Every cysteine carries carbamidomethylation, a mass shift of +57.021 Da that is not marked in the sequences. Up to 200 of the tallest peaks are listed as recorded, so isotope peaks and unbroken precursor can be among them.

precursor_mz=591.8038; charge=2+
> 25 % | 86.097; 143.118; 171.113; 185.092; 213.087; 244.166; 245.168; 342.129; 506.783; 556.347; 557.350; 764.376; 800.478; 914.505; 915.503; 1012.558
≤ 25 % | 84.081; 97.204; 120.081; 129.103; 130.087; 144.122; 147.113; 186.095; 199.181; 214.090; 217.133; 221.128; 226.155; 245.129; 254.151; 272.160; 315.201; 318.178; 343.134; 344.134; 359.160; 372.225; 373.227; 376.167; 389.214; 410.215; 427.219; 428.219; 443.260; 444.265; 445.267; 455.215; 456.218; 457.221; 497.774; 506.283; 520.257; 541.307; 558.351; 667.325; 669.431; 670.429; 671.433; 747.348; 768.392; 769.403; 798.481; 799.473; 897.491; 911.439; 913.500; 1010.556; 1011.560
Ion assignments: y1 147.11, y3 318.18, y4 389.21, y5 520.26, y6 667.33, y7 764.38, y8 911.44, b2 171.11, b3 272.16, y1-H2O 129.10, y1-NH3 130.09, y7-NH3 747.35, b3-H2O 254.15, a2 143.12, a3 244.17, internal-PFM 376.17, immonium K-NH3 84.08, immonium F 120.08, a2 isotope 144.12, a3 isotope 245.17
Best candidate: VATFPFMANGK [99%]
Formula: C55H83N13O14S
Error: +2.3 ppm
Explained intensity: 33%
Bonds covered: 8 of 10

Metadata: Species: Microbacterium sp. Conditions of this sample: strain: Viu2A. Digestion: trypsin. Instrument used: Q Exactive HF.